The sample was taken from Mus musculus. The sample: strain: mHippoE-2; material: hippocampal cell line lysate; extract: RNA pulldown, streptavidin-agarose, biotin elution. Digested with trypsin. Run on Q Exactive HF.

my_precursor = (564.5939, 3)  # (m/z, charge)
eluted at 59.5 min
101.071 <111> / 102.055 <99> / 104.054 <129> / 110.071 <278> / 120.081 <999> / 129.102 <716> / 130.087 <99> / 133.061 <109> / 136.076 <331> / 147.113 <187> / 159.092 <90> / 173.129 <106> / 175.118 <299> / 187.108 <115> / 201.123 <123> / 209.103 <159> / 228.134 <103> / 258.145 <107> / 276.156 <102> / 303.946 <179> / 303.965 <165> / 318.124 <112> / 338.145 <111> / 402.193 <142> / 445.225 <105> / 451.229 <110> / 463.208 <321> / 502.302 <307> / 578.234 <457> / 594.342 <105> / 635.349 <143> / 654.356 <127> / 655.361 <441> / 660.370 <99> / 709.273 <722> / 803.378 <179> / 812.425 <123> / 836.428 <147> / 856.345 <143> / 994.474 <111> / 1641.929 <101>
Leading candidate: HAELIANSFMDQC(+57.02)R
ID confidence: 99%
Not ruled out: nothing close
Elemental formula: C70H110N22O23S2 | Intensity explained: 50% | Taxon: Mus musculus | Observed mass: 1690.760 Da
What each peak is: 101.071 (imm(Q)), 102.055 (imm(E)), 104.054 (imm(M)), 110.071 (imm(H)), 120.081 (imm(F)), 175.118 (y1), 209.103 (b2), 318.124 (y2-NH3), 338.145 (b3), 451.229 (b4), 463.208 (y3), 578.234 (y4), 635.349 (b6), 709.273 (y5), 836.428 (b8), 856.345 (y6)